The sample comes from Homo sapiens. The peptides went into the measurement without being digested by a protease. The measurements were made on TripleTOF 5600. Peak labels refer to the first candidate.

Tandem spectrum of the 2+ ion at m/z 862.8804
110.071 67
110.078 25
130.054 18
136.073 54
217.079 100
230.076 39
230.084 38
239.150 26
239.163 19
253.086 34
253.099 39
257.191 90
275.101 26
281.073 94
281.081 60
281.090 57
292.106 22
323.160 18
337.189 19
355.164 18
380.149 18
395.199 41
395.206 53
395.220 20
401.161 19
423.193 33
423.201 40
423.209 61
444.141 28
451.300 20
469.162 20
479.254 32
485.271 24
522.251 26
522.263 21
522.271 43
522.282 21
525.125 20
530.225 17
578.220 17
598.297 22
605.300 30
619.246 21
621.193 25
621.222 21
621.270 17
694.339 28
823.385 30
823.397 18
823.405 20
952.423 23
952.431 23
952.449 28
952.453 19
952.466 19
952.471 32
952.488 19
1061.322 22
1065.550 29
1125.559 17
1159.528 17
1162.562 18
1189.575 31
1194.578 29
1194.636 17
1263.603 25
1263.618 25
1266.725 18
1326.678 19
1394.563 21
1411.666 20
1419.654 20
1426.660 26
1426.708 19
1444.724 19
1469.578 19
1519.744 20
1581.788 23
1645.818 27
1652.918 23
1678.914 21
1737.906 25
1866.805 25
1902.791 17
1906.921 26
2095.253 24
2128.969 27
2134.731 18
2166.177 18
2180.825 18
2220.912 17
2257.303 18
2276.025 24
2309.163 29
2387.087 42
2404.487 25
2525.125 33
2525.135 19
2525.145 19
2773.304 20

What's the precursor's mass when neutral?
1723.746 Da, obtained as 2 × (m/z − 1.00728).

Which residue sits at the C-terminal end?
Aspartate (D)

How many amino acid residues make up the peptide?
Residue count: 15.

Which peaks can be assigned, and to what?
217.079 y_2-CH4SO
110.071 imm H
281.081 y_2
136.073 imm Y
395.206 a_4
522.271 b_5
423.201 b_4
253.099 b_2
605.300 b_6-H2O
1194.578 b_11
1065.550 b_10
444.141 y_3
694.339 b_7
1426.660 b_13-H2O
1263.603 b_12-H2O
952.431 b_9
292.106 b_3-H2O
380.149 y_3-CH4SO
823.397 b_8

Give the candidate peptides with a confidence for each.
HDGIVTAEELESYM(ox)D, probability 99%

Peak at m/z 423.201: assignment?
What appears at m/z 423.201 is b_4, namely the first 4 residues (HDGI), charge 1+.

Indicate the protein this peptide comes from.
45 kDa calcium-binding protein (SDF4, Q9BRK5), residues 294 to 308.